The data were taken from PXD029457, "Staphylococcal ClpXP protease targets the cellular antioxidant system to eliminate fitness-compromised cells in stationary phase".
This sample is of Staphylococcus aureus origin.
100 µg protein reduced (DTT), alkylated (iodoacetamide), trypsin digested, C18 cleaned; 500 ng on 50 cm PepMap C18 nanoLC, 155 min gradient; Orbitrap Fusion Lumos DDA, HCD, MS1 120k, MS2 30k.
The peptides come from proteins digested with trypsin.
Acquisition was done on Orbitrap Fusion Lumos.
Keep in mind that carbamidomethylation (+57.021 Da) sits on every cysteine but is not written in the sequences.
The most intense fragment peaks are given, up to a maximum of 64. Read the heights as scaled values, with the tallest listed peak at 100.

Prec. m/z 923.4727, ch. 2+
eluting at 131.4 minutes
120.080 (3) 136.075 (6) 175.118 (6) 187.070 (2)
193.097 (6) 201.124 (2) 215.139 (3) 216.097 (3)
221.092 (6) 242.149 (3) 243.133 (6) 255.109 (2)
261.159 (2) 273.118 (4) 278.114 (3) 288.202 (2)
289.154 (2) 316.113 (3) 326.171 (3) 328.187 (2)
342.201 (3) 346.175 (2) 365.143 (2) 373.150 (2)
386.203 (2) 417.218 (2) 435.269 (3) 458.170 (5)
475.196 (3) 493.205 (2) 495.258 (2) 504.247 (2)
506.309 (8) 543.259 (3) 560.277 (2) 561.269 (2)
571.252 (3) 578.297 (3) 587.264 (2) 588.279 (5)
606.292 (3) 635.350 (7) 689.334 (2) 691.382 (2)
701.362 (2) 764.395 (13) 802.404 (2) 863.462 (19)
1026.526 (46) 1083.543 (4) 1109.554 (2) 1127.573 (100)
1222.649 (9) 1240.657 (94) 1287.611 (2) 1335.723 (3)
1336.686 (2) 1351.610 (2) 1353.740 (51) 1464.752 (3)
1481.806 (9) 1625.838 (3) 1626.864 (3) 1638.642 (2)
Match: GYGSQLLTYVEEAFLR [99%]
PTMs: none
Elemental formula: C85H128N20O26
Theoretical neutral mass: 1844.9309 Da
Share of listed intensity explained: 85%
Bond coverage: 14 of 15
Residues the ladder does not order: G1-Y2
What each peak is:
ion	m/z
Imm-F	120.080
Imm-Y	136.075
y1	175.118
a2	193.097
LT internal	215.139
SQ internal	216.097
b2	221.092
QL internal	242.149
GSQ-H2O internal	255.109
FL internal	261.159
GSQ internal	273.118
b3	278.114
y2	288.202
b4	365.143
GSQL internal	386.203
y3	435.269
b5-H2O	475.196
b5	493.205
y4	506.309
a6	578.297
b6-H2O	588.279
b6	606.292
y5	635.350
b7-H2O	701.362
y6	764.395
b8-H2O	802.404
y7	863.462
y8	1026.526
y9-H2O	1109.554
y9	1127.573
y10-H2O	1222.649
y10	1240.657
y11-H2O	1335.723
y11	1353.740
y12	1481.806